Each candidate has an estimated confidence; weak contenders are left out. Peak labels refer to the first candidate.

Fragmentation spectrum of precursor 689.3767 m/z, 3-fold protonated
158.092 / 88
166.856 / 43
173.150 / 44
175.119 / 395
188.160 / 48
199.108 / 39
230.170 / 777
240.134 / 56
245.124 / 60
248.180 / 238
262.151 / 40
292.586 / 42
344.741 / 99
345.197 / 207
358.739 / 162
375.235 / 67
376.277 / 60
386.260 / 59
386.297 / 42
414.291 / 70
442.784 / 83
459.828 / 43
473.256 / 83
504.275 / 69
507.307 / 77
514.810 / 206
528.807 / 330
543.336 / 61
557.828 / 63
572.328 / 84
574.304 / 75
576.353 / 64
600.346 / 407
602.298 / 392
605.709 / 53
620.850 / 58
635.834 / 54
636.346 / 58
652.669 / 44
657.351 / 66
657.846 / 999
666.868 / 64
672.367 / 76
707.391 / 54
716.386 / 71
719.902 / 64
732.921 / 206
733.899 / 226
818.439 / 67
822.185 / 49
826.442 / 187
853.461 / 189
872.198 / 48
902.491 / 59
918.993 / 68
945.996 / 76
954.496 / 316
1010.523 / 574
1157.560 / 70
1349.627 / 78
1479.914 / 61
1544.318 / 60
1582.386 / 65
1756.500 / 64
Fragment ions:
ion	m/z
y1	175.12
y2	262.15
y6	600.35
y8	826.44
y10	1010.52
y12++	732.92
b1	345.20
b2	473.26
b3	602.30
b5++	528.81
b7++	620.85
b9++	733.90
b12++	853.46
y1-NH3	158.09
y2-NH3	245.12
a3	574.30
int(PAA)	240.13
cleaved tag	230.17
Call: (tmt)-DQEPK(tmt)PSPEPAAVSR 90%
Chemical formula: C84[13C]8H150N22[15N]2O29; Monoisotopic mass: 2065.1210 Da; Error: -6.1 ppm; Share of listed intensity explained: 49%; Cleavages seen: 9 of 14; Organism: Homo sapiens

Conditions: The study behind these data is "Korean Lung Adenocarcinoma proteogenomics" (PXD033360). The sample analysed here came from Homo sapiens. Sample details: material: lung tissue; clinical group: never-smoker lung adenocarcinoma without EGFR or ALK alteration; extract: tryptic peptides, high-pH reversed-phase fraction, global proteome; fraction: 19. Digested with trypsin. The instrument in this experiment was Q Exactive; ions were fragmented by HCD.